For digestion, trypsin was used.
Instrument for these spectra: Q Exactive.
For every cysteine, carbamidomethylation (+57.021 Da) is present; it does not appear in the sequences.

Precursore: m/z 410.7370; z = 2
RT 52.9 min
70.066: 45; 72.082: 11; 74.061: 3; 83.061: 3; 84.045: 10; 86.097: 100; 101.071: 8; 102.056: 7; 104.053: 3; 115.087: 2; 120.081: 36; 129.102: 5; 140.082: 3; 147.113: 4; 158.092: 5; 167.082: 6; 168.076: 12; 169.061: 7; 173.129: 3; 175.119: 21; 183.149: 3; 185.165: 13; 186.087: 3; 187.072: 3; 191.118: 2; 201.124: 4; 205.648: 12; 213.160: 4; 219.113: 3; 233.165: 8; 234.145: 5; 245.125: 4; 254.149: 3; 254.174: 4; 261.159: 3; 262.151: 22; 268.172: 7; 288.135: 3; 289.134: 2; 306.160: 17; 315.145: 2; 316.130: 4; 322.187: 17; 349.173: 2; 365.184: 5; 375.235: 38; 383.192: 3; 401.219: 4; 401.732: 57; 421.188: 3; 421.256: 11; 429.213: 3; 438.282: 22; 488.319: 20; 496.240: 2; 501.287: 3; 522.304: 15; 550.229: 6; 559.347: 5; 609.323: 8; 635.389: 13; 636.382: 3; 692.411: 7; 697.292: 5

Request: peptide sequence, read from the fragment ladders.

The precursor ion (m/z 410.7370, charge 2+) has a neutral mass of 819.459 Da.

y series, reading in from the C-terminus, initial value water plus a proton (19.018):
y1 175.119: +156.101 = R
y2 262.151: +87.032 = S
y3 375.235: +113.084 = L/I
y4 488.319: +113.084 = L/I
y5 635.389: +147.070 = F
y6 692.411: +57.022 = G
Delta mass, final y ion to intact peptide (MH+): 128.06 = Q

The peptide comes out as QGFLLSR, calculated mass 819.460 Da. Note that the steps do not separate L from I.

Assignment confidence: 99%
Peak annotations:
84.05  immonium Q-NH3
86.10  immonium L/I
101.07  a1
120.08  immonium F
158.09  a2
168.08  b2-H2O
169.06  b2-NH3
173.13  LS-CO internal
175.12  y1
186.09  b2
201.12  LS internal
233.17  FL-CO internal
245.13  y2-NH3
261.16  FL internal
262.15  y2
315.15  b3-H2O
316.13  b3-NH3
375.24  y3
401.73  prec-H2O 2+
429.21  b4-NH3
488.32  y4
635.39  y5
692.41  y6